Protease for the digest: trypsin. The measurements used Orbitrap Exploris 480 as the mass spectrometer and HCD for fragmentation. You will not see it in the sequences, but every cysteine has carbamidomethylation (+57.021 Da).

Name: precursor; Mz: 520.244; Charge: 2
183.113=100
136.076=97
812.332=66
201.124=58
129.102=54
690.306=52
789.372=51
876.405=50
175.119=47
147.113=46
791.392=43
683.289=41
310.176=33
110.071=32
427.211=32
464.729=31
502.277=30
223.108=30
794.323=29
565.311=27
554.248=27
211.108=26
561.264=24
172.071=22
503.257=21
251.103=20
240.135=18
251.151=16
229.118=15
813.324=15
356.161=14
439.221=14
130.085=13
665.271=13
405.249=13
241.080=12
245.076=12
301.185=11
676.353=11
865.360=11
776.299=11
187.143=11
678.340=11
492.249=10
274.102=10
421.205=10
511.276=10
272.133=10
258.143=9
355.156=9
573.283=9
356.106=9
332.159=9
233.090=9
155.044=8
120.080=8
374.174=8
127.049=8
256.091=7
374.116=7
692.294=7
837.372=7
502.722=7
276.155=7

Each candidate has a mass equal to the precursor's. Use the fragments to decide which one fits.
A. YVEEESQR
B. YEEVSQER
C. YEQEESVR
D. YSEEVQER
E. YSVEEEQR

Choose E, YSVEEEQR. Number of matched b and y ions: 3 for A, 3 for B, 3 for C, 5 for D and 7 for E.

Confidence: 90%
Fragment annotation:
175.12	y1
561.26	y4
690.31	y5
789.37	y6
876.41	y7
251.10	b2
865.36	b7
272.13	y4-H2O^2
233.09	b2-H2O
332.16	b3-H2O
223.11	a2
136.08	imm. Y
Likely also present: EVEEDEYK (2+), giving y1 147.11, b2 229.12, y2 310.18, y3 439.22, y4 554.25, y5 683.29, y6 812.33